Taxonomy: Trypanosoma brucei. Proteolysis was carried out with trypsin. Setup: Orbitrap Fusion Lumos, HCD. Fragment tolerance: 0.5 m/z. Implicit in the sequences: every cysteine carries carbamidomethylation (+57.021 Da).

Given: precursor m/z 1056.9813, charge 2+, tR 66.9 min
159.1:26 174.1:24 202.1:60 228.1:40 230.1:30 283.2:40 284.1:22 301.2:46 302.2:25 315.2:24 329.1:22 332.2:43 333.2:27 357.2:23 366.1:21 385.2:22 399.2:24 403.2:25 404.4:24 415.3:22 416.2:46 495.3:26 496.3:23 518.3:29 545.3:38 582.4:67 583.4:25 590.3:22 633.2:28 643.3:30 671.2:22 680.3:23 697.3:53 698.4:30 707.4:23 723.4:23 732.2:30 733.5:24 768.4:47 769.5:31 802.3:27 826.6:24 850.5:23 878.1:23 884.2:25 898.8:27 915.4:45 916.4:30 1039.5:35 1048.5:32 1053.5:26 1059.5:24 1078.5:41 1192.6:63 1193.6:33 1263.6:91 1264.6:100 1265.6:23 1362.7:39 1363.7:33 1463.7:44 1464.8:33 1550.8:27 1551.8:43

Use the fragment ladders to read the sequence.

In neutral form, the 2+ precursor at m/z 1056.9813 has a mass of 2111.948 Da.

y ions read from the C-terminal end; the starting point is water plus a proton (19.018):
y? 332.2: +313.2 = an open gap
y? 495.3: +163.1 = Y
y? 582.4: +87.1 = S
y? 697.3: +114.9 = D
y? 768.4: +71.1 = A
y? 915.4: +147.0 = F
y? 1078.5: +163.1 = Y
y? 1192.6: +114.1 = N
y? 1263.6: +71.0 = A
y? 1362.7: +99.1 = V
y? 1463.7: +101.0 = T
y? 1550.8: +87.1 = S
How far from the last y ion to MH+? 562.2 = an open gap

b ions in order from the N-terminus, measured from a proton (1.007):
b2 202.1: +201.1 = perhaps N + S (order unknown)
b3 301.2: +99.1 = V
b4 416.2: +115.0 = D
b? 850.5: +434.3 = an open gap

From b 416.2, y 1550.8 and the neutral mass: 147.0 = F

So far the sequence reads <201.1>VDFSTVANYFADSY<313.2>, with masses in place of the unread parts.

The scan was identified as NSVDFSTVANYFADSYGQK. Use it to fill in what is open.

201.1: NS, 201.075 by calculation
313.2: GQK, 313.175 by calculation
Calculated mass 2111.944 Da; observed 2111.948 Da.

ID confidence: 99%
Assigned peaks: 1263.6 -> y11; 582.4 -> y5; 1192.6 -> y10; 202.1 -> b2; 697.3 -> y6; 768.4 -> y7; 301.2 -> b3; 416.2 -> b4; 915.4 -> y8; 1463.7 -> y13; 332.2 -> y3; 1078.5 -> y9; 283.2 -> b3-H2O; 1362.7 -> y12; 545.3 -> b5-H2O; 1464.8 -> y13 iso1; 1193.6 -> y10 iso1; 1363.7 -> y12 iso1; 916.4 -> y8 iso1; 732.2 -> y13 2+; 698.4 -> y6 iso1; 633.2 -> b6-NH3; 1550.8 -> y14; 495.3 -> y4; 583.4 -> y5 iso1; 174.1 -> a2; 315.2 -> y3-NH3; 399.2 -> b4-NH3; 723.4 -> a7; 680.3 -> y6-NH3; 850.5 -> b8